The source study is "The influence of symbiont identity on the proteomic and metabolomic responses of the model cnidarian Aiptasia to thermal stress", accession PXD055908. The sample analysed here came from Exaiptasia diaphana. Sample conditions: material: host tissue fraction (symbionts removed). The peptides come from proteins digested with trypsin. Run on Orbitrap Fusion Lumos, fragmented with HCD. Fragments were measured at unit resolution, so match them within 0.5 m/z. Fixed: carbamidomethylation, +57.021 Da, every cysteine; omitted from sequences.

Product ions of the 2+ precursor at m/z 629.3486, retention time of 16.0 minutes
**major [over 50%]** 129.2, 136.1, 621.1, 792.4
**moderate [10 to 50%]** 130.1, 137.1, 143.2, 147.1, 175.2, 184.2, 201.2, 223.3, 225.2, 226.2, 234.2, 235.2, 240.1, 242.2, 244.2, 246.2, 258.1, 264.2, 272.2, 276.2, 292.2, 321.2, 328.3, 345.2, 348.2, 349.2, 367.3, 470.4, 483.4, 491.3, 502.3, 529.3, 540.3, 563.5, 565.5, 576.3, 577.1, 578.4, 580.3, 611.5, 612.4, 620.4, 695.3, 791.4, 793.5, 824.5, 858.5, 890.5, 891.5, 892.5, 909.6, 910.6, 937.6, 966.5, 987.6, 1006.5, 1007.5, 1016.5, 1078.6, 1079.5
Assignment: QRANPISGISSK (99%)
PTMs: none
Theoretical neutral mass: 1256.6837 Da
Precursor error: -0.8 ppm
Species: Exaiptasia diaphana
Observed mass: 1256.683 Da
Stretches of unproven order: R2-N4, P5-I6
Annotated peaks:
129.2: y1-H2O
147.1: y1
234.2: y2
321.2: y3
328.3: a3
470.4: b4
491.3: y5
565.5: y11(2+)
578.4: y6
620.4: precursor-H2O(2+)
824.5: b8
909.6: a9
937.6: b9
1006.5: b10-H2O